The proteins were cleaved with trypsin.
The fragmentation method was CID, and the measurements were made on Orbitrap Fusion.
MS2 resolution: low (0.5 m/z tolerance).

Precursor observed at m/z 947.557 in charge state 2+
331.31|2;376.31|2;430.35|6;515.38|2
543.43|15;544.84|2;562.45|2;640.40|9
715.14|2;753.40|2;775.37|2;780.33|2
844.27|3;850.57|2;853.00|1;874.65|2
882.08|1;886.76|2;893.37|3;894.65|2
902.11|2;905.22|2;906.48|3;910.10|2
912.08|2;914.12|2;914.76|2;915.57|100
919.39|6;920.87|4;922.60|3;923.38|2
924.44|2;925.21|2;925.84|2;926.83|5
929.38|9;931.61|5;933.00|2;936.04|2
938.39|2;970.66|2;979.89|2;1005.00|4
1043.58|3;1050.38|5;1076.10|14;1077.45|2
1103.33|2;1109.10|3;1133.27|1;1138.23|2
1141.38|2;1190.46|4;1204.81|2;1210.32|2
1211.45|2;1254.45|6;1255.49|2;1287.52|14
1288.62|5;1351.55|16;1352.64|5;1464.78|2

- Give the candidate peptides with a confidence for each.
  [TMT6plex]-TVIPGM[Oxidation]PTVIPPGLTR (98%)

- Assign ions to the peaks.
  430.35 is b2 | 543.43 is b3 or y5 | 640.40 is y6 or b4 | 753.40 is y7 | 844.27 is b6 | 1050.38 is y10 | 1351.55 is y13 or b11

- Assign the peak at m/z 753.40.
  What appears at m/z 753.40 is y7, namely the last 7 residues (IPPGLTR), charge 1+.